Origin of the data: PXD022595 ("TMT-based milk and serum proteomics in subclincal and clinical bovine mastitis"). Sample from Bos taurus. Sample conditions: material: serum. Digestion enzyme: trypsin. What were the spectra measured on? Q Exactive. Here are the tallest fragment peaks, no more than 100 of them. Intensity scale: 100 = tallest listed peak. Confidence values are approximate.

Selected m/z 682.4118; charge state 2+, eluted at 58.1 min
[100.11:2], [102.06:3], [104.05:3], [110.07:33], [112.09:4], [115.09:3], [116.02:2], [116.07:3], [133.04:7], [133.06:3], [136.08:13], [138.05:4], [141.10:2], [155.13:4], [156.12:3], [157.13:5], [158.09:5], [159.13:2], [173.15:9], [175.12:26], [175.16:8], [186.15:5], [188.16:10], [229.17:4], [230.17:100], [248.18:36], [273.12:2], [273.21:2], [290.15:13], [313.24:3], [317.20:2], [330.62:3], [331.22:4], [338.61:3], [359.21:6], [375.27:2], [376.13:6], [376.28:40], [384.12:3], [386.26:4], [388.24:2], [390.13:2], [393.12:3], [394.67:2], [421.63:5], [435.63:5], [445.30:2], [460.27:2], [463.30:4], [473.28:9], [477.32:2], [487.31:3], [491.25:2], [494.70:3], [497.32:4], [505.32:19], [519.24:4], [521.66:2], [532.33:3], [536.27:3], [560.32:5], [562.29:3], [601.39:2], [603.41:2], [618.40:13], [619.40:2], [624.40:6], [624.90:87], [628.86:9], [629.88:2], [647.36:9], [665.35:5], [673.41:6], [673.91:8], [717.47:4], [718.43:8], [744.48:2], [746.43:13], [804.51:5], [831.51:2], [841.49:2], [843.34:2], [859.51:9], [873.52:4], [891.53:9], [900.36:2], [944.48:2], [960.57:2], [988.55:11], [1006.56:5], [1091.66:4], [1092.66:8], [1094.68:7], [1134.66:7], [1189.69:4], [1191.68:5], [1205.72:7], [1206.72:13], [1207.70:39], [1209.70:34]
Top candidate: DK[TMT6plex]SSVLEK[TMT6plex], probability 0.99
Modified residues: a TMT 6/10/11-plex tag on K2 and a TMT 6/10/11-plex tag on K8; Precursor mass error: -2.5 ppm; Matched intensity: 43%; Protein match: Protein HP-20 homolog (Q2KIT0); Residues: 134-141; Protein's organism: Bos taurus; Residues the ladder does not order: none
Assigned peaks:
Imm-E: 102.06
intact tag: 230.17
y1: 376.28
a2: 445.30
y2-H2O: 487.31
y2: 505.32
a3: 532.33
b3: 560.32
y3: 618.40
y7^2: 624.90
b4: 647.36
prec-H2O^2: 673.41
prec-H2O^2 13C: 673.91
y4: 717.47
a5: 718.43
b5: 746.43
y5: 804.51
a6: 831.51
b6-H2O: 841.49
b6: 859.51
y6-H2O: 873.52
y6: 891.53
b7: 988.55